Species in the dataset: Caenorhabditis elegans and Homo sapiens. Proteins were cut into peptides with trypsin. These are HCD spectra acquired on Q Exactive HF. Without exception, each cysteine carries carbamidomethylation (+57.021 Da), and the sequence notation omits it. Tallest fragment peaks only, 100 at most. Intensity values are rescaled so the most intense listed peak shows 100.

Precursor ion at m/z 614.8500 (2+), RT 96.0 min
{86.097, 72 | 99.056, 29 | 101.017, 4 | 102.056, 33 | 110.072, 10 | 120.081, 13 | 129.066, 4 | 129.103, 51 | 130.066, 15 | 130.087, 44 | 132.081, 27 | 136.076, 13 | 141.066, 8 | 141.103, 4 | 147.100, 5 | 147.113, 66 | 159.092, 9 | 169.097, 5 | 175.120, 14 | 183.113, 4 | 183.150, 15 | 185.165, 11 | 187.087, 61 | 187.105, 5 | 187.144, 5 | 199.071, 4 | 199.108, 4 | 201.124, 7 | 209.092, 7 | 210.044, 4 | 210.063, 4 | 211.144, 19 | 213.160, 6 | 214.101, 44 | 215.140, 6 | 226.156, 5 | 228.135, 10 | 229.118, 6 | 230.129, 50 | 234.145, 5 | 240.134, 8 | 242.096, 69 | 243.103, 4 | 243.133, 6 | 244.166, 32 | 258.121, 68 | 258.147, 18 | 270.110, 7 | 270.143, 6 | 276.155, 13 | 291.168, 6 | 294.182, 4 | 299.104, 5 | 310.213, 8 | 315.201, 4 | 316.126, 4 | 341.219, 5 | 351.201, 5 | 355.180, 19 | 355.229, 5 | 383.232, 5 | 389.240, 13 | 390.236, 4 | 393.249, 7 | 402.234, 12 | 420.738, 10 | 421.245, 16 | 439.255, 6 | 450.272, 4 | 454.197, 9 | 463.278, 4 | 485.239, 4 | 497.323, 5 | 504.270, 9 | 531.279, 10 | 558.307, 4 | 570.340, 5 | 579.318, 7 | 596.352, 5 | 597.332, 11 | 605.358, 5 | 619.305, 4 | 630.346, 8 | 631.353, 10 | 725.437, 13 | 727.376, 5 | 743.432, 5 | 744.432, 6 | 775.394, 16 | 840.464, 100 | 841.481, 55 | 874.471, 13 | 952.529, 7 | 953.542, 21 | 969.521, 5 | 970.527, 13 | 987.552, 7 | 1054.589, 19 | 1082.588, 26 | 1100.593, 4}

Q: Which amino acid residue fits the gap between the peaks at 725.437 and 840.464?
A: The observed gap, 115.027, agrees with the residue mass of aspartate (D), 115.027.

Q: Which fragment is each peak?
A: 147.11 is y1 +K | 276.16 is y2 +E | 389.24 is y3 +L | 504.27 is y4 +D | 619.31 is y5 +N(+0.98) | 558.31 is y9 2+ | 228.14 is b2 +LN | 341.22 is b3 +I | 497.32 is b4 +R | 725.44 is b6 +LN(+0.98) | 840.46 is b7 +D | 420.74 is b7 2+ | 953.54 is b8 +L | 1082.59 is b9 +E | 129.10 is y1-H2O | 130.09 is y1-NH3 | 258.15 is y2-H2O | 1054.59 is a9 | 86.10 is immonium L/I | 102.06 is immonium E

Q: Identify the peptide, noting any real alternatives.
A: LNIRLN(+0.98)DLEK (prob. 0.98)